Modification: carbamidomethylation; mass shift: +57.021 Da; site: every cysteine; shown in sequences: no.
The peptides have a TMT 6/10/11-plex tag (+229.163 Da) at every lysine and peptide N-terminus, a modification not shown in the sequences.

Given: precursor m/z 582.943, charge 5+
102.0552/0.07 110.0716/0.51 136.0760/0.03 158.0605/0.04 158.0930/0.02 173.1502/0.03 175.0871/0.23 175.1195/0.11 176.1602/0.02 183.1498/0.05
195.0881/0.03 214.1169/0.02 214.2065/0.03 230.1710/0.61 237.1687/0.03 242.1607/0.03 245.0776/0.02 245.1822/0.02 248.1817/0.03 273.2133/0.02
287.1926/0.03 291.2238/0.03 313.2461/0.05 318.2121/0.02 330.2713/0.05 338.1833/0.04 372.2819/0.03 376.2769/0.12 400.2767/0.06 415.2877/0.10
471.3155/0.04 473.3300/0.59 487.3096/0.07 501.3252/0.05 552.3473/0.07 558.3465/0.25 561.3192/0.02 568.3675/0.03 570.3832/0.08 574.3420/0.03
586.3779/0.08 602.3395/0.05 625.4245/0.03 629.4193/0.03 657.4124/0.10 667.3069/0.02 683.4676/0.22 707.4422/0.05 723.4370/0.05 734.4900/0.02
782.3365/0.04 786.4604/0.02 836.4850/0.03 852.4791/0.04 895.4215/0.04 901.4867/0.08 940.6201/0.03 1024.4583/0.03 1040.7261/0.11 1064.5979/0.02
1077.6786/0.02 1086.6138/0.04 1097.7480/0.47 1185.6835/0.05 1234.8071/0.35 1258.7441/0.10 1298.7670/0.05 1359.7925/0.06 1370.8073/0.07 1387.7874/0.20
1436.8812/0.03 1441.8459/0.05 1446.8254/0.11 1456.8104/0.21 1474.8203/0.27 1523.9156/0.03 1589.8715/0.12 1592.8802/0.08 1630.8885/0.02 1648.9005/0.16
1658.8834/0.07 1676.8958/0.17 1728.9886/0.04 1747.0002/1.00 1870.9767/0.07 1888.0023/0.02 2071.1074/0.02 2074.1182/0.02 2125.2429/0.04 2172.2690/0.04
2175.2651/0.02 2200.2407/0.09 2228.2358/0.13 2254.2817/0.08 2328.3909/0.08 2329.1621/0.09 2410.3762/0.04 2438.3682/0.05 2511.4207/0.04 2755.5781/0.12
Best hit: GITGVEDKESW(ox)HGKPLPK
Confidence: probable, 90%
Close rivals: none
Mods: oxidation on W11; Backbone bonds with an ion: 16 of 17; Order not shown by the fragments: P15-L16
Peak labels: 102.0552: imm(E), 110.0716: imm(H), 195.0881: internal-HG, 230.1710: whole tag, 237.1687: y2^2, 245.0776: internal-ED, 287.1926: b1, 372.2819: a2, 376.2769: y1, 400.2767: b2, 415.2877: internal-GK, 473.3300: y2, 487.3096: internal-KE, 501.3252: b3, 552.3473: internal-HGK, 558.3465: b4, 574.3420: internal-KES, 602.3395: internal-EDK, 625.4245: internal-GKPL, 629.4193: a5, 657.4124: b5, 683.4676: y4, 786.4604: b6, 901.4867: b7, 1040.7261: y5, 1097.7480: y6, 1234.8071: y7, 1258.7441: b8, 1359.7925: a9, 1387.7874: b9, 1436.8812: y8, 1446.8254: a10, 1456.8104: b10-18, 1474.8203: b10, 1523.9156: y9, 1648.9005: a11, 1658.8834: b11-18, 1676.8958: b11, 1870.9767: b13, 2125.2429: y12, 2200.2407: a14, 2228.2358: b14, 2254.2817: y13, 2410.3762: y15, 2438.3682: b16, 2511.4207: y16

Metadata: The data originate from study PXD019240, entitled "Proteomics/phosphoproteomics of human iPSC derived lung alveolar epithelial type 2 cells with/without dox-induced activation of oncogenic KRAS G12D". Sample origin: Homo sapiens. The sample: strain: iPSC line with NKX2-1 GFP and SFTPC tdTomato reporters; material: iPSC-derived alveolar epithelial type 2 cells; genotype: doxycycline-inducible KRAS G12D in AAVS1; extract: whole proteome; tmt mix: doxycycline vs vehicle. The protease here was trypsin. Acquisition was done on Q Exactive HF-X. Fragments with a clear isotope pattern were recalculated as singly charged ions.